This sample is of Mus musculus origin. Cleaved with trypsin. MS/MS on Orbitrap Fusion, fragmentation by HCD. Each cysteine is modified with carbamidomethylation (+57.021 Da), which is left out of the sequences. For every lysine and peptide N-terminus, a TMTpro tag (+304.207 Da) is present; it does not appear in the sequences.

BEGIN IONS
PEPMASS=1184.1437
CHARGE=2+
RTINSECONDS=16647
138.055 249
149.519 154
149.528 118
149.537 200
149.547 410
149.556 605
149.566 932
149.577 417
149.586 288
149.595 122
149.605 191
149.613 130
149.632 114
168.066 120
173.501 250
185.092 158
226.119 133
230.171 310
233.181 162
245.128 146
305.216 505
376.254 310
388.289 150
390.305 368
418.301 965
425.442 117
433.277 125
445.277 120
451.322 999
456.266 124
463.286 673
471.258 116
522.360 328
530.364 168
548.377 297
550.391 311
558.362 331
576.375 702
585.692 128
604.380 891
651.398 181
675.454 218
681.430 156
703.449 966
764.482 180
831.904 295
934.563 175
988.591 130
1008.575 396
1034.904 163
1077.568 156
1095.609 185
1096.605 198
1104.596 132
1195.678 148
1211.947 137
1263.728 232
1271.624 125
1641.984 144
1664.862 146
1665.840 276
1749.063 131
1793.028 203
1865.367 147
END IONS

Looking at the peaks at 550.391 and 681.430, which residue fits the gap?
The gap comes to 131.039. The residue that fits is methionine (M), residue mass 131.040.

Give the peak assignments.
intact tag at 305.216, a_1 at 390.305, b_1 at 418.301, y_1 at 451.322, y_2 at 550.391, b_2 at 604.380, a_3 at 675.454, y_3 at 681.430, b_3 at 703.449, y_6 at 1008.575, y_7 at 1095.609, y_7+i at 1096.605

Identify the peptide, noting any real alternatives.
#1 LWVPDEEVSPETMVK	99%

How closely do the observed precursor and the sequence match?
The theoretical value, m/z 1184.1417, yields a relative error of +1.7 ppm.

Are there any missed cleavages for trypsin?
The peptide contains none.